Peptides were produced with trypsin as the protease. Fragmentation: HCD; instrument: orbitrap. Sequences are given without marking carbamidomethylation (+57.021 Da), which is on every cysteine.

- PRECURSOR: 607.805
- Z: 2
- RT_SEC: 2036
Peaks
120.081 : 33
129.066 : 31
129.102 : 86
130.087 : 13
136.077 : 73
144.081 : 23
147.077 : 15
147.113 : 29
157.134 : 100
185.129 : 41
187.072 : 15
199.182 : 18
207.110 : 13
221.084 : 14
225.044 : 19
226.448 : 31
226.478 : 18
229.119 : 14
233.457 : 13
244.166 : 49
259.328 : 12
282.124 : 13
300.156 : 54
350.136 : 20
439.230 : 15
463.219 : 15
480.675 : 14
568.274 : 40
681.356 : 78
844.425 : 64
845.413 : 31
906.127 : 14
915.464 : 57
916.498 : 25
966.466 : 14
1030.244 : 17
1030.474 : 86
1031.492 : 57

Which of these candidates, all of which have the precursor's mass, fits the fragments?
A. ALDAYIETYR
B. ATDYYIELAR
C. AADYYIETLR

Candidate A, ALDAYIETYR.

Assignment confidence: 99%
Ions assigned:
y3: 439.230
y4: 568.274
y5: 681.356
y6: 844.425
y7: 915.464
y8: 1030.474
b2: 185.129
b3: 300.156
a2: 157.134
int(DA): 187.072
int(LD): 229.119
int(DAY): 350.136
int(LDAY): 463.219
immonium Y: 136.077